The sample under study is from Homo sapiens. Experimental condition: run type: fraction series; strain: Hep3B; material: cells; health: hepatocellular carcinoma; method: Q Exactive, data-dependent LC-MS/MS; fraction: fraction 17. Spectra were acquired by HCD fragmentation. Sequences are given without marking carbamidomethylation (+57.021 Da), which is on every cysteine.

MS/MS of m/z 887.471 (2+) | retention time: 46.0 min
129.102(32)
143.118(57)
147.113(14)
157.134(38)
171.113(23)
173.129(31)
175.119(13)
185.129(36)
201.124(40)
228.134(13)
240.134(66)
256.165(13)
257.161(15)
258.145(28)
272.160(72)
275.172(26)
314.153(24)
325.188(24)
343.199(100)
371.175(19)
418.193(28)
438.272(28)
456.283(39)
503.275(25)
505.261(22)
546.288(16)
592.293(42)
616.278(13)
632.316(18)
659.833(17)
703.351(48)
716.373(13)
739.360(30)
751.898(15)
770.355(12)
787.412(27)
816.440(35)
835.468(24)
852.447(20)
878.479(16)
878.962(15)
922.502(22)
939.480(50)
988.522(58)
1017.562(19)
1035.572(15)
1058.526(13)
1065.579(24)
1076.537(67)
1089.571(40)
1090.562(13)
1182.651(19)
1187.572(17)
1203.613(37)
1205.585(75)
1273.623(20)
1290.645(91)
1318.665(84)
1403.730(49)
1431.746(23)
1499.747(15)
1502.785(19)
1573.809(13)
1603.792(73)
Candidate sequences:
1. SLAAILEHSLFSTEQK 0.99
Share of listed intensity explained: 59%; Cleavages seen: 13 of 15; Protein match: MORC family CW-type zinc finger protein 3 (MORC3, Q14149); Taxon: Homo sapiens; Measured neutral mass: 1772.927 Da
Explained peaks:
m/z 147.113: y1+
m/z 275.172: y2+
m/z 505.261: y4+
m/z 592.293: y5+
m/z 739.360: y6+
m/z 852.447: y7+
m/z 939.480: y8+
m/z 1076.537: y9+
m/z 1205.585: y10+
m/z 1318.665: y11+
m/z 659.833: y11++
m/z 1431.746: y12+
m/z 716.373: y12++
m/z 1502.785: y13+
m/z 751.898: y13++
m/z 1573.809: y14+
m/z 787.412: y14++
m/z 201.124: b2+
m/z 272.160: b3+
m/z 343.199: b4+
m/z 456.283: b5+
m/z 835.468: b8+
m/z 922.502: b9+
m/z 1035.572: b10+
m/z 1182.651: b11+
m/z 129.102: y1-H2O+
m/z 257.161: y2-H2O+
m/z 258.145: y2-NH3+
m/z 1058.526: y9-H2O+
m/z 1187.572: y10-H2O+
m/z 325.188: b4-H2O+
m/z 438.272: b5-H2O+
m/z 1017.562: b10-H2O+
m/z 173.129: a2+
m/z 878.962: precursor-NH3++
m/z 157.134: int. LA-CO
m/z 185.129: int. LA
m/z 256.165: int. LAA